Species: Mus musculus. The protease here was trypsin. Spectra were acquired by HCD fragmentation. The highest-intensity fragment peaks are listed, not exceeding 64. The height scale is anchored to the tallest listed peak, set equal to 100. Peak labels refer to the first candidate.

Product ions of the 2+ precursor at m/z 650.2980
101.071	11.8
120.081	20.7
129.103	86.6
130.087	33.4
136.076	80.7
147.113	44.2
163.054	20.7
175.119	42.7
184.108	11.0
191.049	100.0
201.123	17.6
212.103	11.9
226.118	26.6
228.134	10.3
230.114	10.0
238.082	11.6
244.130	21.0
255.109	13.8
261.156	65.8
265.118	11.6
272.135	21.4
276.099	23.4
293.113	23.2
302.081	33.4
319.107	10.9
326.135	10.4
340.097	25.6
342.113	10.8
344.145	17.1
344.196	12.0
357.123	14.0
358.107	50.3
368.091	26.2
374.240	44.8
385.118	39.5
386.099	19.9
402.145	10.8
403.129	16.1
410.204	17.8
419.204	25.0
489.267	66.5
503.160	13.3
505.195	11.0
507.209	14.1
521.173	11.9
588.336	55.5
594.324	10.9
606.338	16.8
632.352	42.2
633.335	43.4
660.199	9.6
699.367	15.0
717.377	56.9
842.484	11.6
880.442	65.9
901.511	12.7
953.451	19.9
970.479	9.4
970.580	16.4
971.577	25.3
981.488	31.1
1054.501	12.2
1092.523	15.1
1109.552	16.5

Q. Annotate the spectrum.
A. 147.113: y1, 261.156: y2, 374.240: y3, 489.267: y4, 588.336: y5, 717.377: y6, 880.442: y7, 981.488: y8, 1109.552: y9, 191.049: b1, 319.107: b2, 129.103: y1-H2O, 130.087: y1-NH3, 244.130: y2-NH3, 699.367: y6-H2O, 1092.523: y9-NH3, 255.109: b2-CH4SO, 302.081: b2-NH3, 402.145: b3-H2O, 403.129: b3-NH3, 163.054: a1, 212.103: internal QT-H2O, 228.134: internal LN, 230.114: internal QT, 265.118: internal TY, 293.113: internal YE, 326.135: internal EVD-H2O, 344.145: internal EVD, 507.209: internal YEVD, 101.071: Imm-Q, 136.076: Imm-Y

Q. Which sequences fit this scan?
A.
1. [+43.0058]-M[+15.9949]QTYEVDLNK (confidence 0.90)

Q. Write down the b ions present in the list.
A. b1 and b2.

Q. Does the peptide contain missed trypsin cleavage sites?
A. No, none.

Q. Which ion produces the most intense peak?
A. The ion b1 accounts for m/z 191.049: the first residue (M), charge 1+.

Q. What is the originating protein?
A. Succinate dehydrogenase [ubiquinone] iron-sulfur subunit, mitochondrial (Sdhb, Q9CQA3), residues 60 to 69.